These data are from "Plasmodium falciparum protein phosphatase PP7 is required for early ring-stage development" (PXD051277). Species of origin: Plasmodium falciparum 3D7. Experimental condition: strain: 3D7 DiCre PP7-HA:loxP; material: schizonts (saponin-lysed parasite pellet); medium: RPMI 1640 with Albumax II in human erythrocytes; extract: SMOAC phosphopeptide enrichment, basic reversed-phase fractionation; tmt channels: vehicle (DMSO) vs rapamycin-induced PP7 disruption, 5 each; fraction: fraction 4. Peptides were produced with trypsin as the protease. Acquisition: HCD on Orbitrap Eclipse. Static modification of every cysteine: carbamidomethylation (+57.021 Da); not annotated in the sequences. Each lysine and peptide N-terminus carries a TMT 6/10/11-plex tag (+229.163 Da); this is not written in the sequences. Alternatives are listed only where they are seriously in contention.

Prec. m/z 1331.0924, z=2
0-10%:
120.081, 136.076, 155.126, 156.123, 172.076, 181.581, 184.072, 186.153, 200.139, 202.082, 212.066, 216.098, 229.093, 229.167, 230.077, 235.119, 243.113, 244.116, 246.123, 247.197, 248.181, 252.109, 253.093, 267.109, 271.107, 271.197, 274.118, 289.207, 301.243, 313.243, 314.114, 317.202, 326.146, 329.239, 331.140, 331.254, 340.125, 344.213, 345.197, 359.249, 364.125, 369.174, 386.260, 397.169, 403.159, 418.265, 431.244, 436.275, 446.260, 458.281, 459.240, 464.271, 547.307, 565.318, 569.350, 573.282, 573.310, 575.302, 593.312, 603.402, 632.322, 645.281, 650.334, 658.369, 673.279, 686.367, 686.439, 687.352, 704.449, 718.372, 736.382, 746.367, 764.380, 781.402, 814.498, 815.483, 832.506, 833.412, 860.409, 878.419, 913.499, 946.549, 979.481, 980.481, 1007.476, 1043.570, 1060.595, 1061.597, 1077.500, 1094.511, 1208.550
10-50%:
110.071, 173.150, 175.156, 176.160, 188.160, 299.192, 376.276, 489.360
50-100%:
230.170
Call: SFEGNNFS[Phospho]NNT[Phospho]NNQTNLK, probability 55%; or S[Phospho]FEGNNFSNNT[Phospho]NNQTNLK, probability 45%
Organism: Plasmodium falciparum; Precursor neutral mass: 2660.170 Da
Peaks accounted for, assuming the first:
120.081 immonium F
230.170 whole tag
289.207 a1
317.202 b1
359.249 y1-NH3
376.276 y1
436.275 a2
446.260 b2-H2O
464.271 b2
489.360 y2
565.318 a3
575.302 b3-H2O
593.312 b3
603.402 y3
632.322 b4-H2O
650.334 b4
686.367 y10-H3PO4 2+
686.439 y4-H2O
704.449 y4
736.382 a5
746.367 b5-H2O
764.380 b5
814.498 y5-H2O
815.483 y5-NH3
832.506 y5
860.409 b6-H2O
878.419 b6
946.549 y6
1007.476 b7-H2O
1043.570 y7-NH3
1060.595 y7
1061.597 y7 isotope
1094.511 b8-H3PO4
1208.550 b9-H3PO4